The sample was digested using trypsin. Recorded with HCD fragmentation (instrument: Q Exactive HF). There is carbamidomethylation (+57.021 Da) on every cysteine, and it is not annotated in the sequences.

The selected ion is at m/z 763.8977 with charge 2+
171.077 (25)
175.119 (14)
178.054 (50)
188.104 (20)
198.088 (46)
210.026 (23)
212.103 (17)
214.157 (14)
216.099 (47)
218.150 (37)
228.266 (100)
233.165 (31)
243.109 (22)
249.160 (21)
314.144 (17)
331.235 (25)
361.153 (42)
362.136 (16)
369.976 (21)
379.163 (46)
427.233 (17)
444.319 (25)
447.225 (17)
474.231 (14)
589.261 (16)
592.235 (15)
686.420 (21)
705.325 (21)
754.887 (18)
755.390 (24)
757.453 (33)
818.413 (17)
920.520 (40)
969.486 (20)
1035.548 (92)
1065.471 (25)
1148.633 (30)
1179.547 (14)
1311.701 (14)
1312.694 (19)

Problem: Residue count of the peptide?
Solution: 13 residues long.

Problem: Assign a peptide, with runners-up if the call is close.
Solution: QSYIDYANQLIAK
Certainty: confident, 99%
Lower-ranked matches: none close

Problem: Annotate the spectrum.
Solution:
m/z 218.15: y2
m/z 331.24: y3
m/z 444.32: y4
m/z 686.42: y6
m/z 757.45: y7
m/z 920.52: y8
m/z 1035.55: y9
m/z 1148.63: y10
m/z 1311.70: y11
m/z 216.10: b2
m/z 379.16: b3
m/z 198.09: b2-H2O
m/z 361.15: b3-H2O
m/z 362.14: b3-NH3
m/z 474.23: b4-H2O
m/z 589.26: b5-H2O
m/z 1065.47: b9-H2O
m/z 188.10: a2
m/z 754.89: precursor-H2O++
m/z 755.39: precursor-NH3++
m/z 243.11: int NQ
m/z 314.14: int ANQ
m/z 427.23: int ANQL
m/z 1312.69: y11 13C

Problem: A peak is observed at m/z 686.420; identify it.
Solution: m/z 686.420 is y6: the last 6 residues (NQLIAK), charge 1+.

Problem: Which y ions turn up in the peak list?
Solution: y2, y3, y4, y6, y7, y8, y9, y10 and y11.

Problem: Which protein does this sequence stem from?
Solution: Acyl-CoA-binding protein homolog isoform X1 (LOC112461030, A0A6J1QHG5, Temnothorax curvispinosus), residues 73 to 85; it is shared, with other genes numbering 1.

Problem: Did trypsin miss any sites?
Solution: No site was missed.